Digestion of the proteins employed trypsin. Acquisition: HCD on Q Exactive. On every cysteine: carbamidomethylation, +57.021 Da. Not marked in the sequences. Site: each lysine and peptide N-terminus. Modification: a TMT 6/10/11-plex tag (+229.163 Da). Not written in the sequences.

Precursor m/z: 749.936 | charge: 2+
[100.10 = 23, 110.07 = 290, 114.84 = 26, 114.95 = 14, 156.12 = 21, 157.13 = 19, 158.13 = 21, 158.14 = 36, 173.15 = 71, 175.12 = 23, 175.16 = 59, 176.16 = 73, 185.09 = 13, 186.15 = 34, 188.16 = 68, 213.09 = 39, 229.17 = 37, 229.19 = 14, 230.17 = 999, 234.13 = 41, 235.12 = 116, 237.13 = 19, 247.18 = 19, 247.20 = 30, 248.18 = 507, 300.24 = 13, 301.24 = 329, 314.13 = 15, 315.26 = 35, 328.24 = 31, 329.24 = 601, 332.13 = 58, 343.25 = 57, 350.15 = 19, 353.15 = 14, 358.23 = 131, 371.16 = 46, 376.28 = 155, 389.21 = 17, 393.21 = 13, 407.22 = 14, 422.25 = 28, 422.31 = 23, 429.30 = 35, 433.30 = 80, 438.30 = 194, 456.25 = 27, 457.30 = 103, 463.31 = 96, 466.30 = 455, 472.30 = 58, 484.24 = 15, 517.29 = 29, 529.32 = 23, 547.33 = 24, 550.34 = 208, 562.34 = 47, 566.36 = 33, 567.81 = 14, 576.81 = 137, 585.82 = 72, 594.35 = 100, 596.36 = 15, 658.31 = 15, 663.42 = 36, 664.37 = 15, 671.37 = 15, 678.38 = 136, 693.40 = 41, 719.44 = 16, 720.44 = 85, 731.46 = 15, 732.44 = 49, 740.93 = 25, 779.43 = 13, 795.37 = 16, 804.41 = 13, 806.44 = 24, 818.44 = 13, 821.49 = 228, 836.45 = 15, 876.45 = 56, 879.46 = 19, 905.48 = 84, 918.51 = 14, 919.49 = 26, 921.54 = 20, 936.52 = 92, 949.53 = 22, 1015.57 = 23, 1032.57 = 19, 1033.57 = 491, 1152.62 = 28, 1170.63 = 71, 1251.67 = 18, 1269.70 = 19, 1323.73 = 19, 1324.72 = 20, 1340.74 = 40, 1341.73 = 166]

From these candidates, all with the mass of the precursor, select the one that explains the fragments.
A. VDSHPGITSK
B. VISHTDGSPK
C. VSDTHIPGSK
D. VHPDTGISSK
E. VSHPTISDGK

VHPDTGISSK, choice D. b and y ions matched to peaks: 5 for A, 4 for B, 5 for C, 17 for D and 5 for E.

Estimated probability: 0.99
Fragment ions:
ion	m/z
immonium H	110.07
PD-CO internal	185.09
PD internal	213.09
tag ion	230.17
HP internal	235.12
a(1)	301.24
PDT internal	314.13
b(1)	329.24
HPD internal	350.15
PDTG internal	371.16
y(1)	376.28
a(2)	438.30
y(2)	463.31
b(2)	466.30
PDTGI internal	484.24
y(8)++	517.29
y(3)	550.34
y(9)-H2O++	576.81
y(9)++	585.82
y(4)	663.42
b(4)	678.38
y(5)	720.44
precursor-H2O++	740.93
b(5)	779.43
y(6)	821.49
b(6)	836.45
y(7)-H2O	918.51
y(7)-NH3	919.49
a(7)	921.54
y(7)	936.52
b(7)	949.53
y(8)	1033.57
y(9)-H2O	1152.62
y(9)	1170.63